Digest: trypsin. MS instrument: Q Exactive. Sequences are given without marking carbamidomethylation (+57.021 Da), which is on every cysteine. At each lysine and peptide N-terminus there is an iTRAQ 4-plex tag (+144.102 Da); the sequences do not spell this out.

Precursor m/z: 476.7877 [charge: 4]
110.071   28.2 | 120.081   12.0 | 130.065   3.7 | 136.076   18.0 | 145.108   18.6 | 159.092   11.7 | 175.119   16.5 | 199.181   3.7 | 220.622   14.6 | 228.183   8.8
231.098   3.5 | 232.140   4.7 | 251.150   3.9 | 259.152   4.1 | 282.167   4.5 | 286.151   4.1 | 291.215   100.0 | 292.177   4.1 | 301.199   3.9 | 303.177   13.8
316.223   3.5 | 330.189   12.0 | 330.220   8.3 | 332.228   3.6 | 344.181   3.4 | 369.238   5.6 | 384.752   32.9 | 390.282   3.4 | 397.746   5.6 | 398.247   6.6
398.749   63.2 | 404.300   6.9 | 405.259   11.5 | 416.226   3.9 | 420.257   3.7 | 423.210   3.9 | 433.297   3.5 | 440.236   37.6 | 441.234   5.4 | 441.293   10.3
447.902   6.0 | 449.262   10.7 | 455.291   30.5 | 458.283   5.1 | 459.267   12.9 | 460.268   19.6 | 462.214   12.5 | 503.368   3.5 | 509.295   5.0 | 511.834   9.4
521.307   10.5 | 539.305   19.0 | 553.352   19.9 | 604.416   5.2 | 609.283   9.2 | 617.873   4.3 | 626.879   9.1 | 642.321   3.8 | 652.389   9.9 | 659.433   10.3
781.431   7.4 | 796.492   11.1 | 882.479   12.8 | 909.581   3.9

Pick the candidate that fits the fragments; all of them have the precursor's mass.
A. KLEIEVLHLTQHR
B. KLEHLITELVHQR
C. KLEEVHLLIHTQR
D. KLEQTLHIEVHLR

KLEHLITELVHQR, choice B. Matched b and y ions per candidate: 6 for A, 16 for B, 6 for C and 3 for D.

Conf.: 99%
Assigned peaks: 175.119 [y1]; 303.177 [y2]; 440.236 [y3]; 220.622 [y3(2+)]; 539.305 [y4]; 652.389 [y5]; 781.431 [y6]; 882.479 [y7]; 659.433 [b3]; 330.220 [b3(2+)]; 796.492 [b4]; 398.749 [b4(2+)]; 909.581 [b5]; 455.291 [b5(2+)]; 511.834 [b6(2+)]; 626.879 [b8(2+)]; 286.151 [y2-NH3]; 423.210 [y3-NH3]; 553.352 [b7-H2O(2+)]; 617.873 [b8-H2O(2+)]; 231.098 [internal-TE]; 251.150 [internal-HL]; 344.181 [internal-ITE]; 110.071 [imm. H]; 145.108 [intact tag]